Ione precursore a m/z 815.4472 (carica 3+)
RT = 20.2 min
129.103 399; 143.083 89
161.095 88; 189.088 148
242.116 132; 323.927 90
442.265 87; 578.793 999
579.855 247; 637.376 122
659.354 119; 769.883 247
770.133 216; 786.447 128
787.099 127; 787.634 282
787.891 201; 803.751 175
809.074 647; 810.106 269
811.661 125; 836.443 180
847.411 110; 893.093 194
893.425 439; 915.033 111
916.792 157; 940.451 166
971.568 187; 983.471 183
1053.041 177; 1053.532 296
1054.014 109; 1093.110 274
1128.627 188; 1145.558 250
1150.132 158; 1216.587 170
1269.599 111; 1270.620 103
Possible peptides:
  STADEIIIRGDDGTTQKNRLLK | low, 60%
  none of these | low, 40%
Precursor neutral mass: 2443.320 Da
Peak identities:
129.103 399 y1-H2O; 143.083 89 ?
161.095 88 a2; 189.088 148 b2
242.116 132 b3-H2O; 323.927 90 ?
442.265 87 ?; 578.793 999 ?
579.855 247 y10++; 637.376 122 ?
659.354 119 ?; 769.883 247 ?
770.133 216 ?; 786.447 128 ?
787.099 127 ?; 787.634 282 ?
787.891 201 ?; 803.751 175 ?
809.074 647 ?; 810.106 269 ?
811.661 125 ?; 836.443 180 ?
847.411 110 ?; 893.093 194 ?
893.425 439 ?; 915.033 111 ?
916.792 157 ?; 940.451 166 ?
971.568 187 ?; 983.471 183 ?
1053.041 177 ?; 1053.532 296 ?
1054.014 109 ?; 1093.110 274 y19++
1128.627 188 y20++; 1145.558 250 ?
1150.132 158 ?; 1216.587 170 ?
1269.599 111 b12-NH3; 1270.620 103 ?

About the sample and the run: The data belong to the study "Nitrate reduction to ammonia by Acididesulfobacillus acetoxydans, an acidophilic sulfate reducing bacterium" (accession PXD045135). The sample under study is from Acididesulfobacillus acetoxydans. The peptides result from digestion with trypsin. Recorded with HCD fragmentation (instrument: Orbitrap Exploris 480).